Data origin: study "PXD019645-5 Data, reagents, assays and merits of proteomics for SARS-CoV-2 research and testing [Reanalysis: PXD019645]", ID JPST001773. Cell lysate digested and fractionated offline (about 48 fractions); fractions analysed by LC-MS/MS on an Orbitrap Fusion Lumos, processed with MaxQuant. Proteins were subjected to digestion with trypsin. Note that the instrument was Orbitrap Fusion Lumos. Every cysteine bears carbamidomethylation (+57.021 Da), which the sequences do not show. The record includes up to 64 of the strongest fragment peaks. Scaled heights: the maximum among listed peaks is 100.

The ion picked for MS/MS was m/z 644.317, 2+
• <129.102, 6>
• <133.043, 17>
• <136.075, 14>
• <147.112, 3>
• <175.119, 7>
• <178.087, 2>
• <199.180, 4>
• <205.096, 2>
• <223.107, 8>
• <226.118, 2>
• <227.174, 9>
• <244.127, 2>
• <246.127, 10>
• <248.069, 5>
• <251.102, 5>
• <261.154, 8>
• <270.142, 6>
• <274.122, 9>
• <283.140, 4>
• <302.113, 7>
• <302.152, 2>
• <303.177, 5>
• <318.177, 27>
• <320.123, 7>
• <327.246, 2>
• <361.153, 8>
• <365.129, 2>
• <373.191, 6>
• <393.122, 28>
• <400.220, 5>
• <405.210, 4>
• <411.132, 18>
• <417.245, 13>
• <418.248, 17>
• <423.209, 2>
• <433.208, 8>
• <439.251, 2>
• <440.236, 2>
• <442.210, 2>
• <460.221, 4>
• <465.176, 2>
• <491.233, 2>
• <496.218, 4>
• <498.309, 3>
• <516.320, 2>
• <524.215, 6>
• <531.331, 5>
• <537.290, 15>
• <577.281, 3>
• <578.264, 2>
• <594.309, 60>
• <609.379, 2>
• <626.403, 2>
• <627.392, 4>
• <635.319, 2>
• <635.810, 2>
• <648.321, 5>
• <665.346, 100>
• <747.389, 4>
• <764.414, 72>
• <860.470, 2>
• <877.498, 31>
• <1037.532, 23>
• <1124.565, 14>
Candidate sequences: {"YSCLVAGPHQR": "high"}
Theoretical neutral mass: 1286.6190 Da; Matched intensity: 75%; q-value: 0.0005; Order not fixed by the main ion series: none
Peak identities: 133.043 = imm. C(cam), 136.075 = imm. Y, 175.119 = y1, 223.107 = a2, 226.118 = internal AGP, 246.127 = internal CL-CO, 248.069 = internal SC, 251.102 = b2, 274.122 = internal CL, 303.177 = y2, 361.153 = internal SCL, 373.191 = internal CLV, 393.122 = b3-H2O, 411.132 = b3, 423.209 = y3-NH3, 439.251 = y8 2+, 440.236 = y3, 460.221 = internal SCLV, 496.218 = a4, 524.215 = b4, 537.290 = y4, 577.281 = y5-NH3, 594.309 = y5, 648.321 = y6-NH3, 665.346 = y6, 747.389 = y7-NH3, 764.414 = y7, 860.470 = y8-NH3, 877.498 = y8, 1037.532 = y9, 1124.565 = y10